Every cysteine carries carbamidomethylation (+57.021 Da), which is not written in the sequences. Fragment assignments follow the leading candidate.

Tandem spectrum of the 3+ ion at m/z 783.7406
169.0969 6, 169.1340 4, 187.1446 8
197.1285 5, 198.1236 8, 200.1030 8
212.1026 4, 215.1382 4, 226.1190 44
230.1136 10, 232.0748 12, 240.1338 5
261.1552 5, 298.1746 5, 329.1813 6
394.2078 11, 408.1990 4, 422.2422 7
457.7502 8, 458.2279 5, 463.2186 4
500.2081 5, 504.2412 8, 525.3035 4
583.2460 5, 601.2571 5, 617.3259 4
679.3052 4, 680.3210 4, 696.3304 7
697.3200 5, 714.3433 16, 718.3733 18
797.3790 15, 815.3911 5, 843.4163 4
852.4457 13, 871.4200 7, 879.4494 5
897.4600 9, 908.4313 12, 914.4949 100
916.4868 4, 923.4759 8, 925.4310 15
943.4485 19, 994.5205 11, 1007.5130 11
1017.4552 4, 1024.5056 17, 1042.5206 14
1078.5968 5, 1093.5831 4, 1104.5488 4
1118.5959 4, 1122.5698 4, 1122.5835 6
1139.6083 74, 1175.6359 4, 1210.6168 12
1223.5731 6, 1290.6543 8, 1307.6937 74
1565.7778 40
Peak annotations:
ion	m/z
y2 +KN	261.1552
y4 +NE	504.2412
y5 +L	617.3259
y6 +T	718.3733
y8 +PV	914.4949
y8²⁺	457.7502
y10 +PQ	1139.6083
y12 +PA	1307.6937
b2 +AQ	200.1030
b5 +GQD	500.2081
b6 +T	601.2571
b7 +I	714.3433
b8 +T	815.3911
b9 +Q	943.4485
b10 +V	1042.5206
b12 +PA	1210.6168
y8-NH3	897.4600
y10-NH3	1122.5835
b6-H2O	583.2460
b7-H2O	696.3304
b7-NH3	697.3200
b8-H2O	797.3790
b9-H2O	925.4310
b10-H2O	1024.5056
int PA	169.0969
int VP-CO	169.1340
int TI-CO	187.1446
int VP	197.1285
int PQ-CO	198.1236
int TQ-H2O	212.1026
int TI	215.1382
int PQ	226.1190
int TQ	230.1136
int PVT	298.1746
int TQV	329.1813
int PAPQ	394.2078
int PQPV	422.2422
int QDTI	458.2279
int PVTLN	525.3035
Potential peptides:
1) AQGQDTITQVPAPQPVTLNEKN (near certain)
Modifications: none
Molecular formula: C100H165N29O36
Theoretical neutral mass: 2348.1972 Da
Intensity explained: 75%
Bonds covered: 13 of 21
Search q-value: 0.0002
Source protein: Peptide transporter PTR2 (SMACR_07567, A0A8S8ZVS7)
Protein positions: 610-631
Precursor neutral mass: 2348.200 Da

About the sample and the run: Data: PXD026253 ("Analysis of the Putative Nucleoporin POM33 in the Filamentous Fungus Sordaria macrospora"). Sample source (organism): Sordaria macrospora. Recorded for this sample: material: mycelium; medium: biomalt maize medium (BMM), liquid; time: 3 days growth; extract: anti-TagRFP-T pulldown, in-gel tryptic digest. Proteolysis: trypsin. The instrument was Q Exactive HF. Where isotope peaks gave a fragment's charge, it was converted to its singly charged m/z.